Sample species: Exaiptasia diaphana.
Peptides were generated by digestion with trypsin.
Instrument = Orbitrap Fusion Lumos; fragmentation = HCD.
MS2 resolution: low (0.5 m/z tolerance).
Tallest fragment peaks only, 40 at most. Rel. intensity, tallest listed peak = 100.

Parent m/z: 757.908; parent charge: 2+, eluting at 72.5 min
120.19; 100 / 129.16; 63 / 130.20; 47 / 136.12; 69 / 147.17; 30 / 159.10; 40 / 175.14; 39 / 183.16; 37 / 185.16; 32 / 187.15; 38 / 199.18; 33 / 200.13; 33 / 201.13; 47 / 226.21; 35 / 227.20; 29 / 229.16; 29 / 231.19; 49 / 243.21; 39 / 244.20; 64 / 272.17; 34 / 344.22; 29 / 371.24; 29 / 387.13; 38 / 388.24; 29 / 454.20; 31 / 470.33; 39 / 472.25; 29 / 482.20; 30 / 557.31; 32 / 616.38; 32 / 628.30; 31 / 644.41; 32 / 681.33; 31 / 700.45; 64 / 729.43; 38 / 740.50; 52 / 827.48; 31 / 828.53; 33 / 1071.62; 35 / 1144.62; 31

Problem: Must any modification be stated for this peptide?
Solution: None.

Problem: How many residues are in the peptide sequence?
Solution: It contains 14 residues.

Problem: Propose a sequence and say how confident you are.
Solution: EAAVVDMVLETLPK (0.99)

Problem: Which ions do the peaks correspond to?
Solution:
147.17	y1 +K
700.45	y6
1144.62	y10
201.13	b2 +EA
272.17	b3 +A
371.24	b4 +V
470.33	b5 +V
129.16	y1-H2O
226.21	y2-H2O
183.16	b2-H2O
557.31	a6
244.20	y2 or a3

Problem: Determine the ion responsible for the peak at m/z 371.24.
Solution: At m/z 371.24: b4, corresponding to the first 4 residues (EAAV), charge 1+.

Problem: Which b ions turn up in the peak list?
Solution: b2, b3, b4 and b5.

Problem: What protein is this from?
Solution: Band 7 domain-containing protein (A0A913XN71), residues 352 to 365.

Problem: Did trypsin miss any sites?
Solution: Zero.